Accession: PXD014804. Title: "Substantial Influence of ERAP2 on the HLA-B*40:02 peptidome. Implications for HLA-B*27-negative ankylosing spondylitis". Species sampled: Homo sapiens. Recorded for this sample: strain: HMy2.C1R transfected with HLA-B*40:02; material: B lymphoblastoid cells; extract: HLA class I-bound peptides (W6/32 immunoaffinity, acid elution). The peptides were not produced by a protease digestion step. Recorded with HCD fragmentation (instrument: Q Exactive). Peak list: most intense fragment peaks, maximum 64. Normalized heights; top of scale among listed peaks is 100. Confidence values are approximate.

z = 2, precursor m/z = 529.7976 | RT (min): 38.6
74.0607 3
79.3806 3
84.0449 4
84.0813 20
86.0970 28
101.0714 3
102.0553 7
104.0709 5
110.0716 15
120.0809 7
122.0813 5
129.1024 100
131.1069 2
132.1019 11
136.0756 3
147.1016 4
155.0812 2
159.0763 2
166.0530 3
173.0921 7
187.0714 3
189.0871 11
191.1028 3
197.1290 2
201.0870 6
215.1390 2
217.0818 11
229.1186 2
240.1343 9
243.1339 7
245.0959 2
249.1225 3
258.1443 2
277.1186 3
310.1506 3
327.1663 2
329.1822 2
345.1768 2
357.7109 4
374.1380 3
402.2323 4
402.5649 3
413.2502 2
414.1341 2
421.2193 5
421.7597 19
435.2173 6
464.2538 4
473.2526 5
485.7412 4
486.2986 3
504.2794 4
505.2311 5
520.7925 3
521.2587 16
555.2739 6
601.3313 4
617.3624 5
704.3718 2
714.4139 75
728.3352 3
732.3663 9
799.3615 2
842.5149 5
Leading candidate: SEKPLSERL (99%)
Mods: none
Residues the ladder does not order: S1-E2, S6-R8
Assigned peaks:
132.1019 y_1
504.2794 y_4
617.3624 y_5
714.4139 y_6
357.7109 y_6(2+)
842.5149 y_7
421.7597 y_7(2+)
217.0818 b_2
345.1768 b_3
464.2538 b_8(2+)
327.1663 b_3-H2O
189.0871 a_2
520.7925 prec-H2O(2+)
84.0449 E-H2O immonium
84.0813 K-NH3 immonium
86.0970 L/I immonium
102.0553 E immonium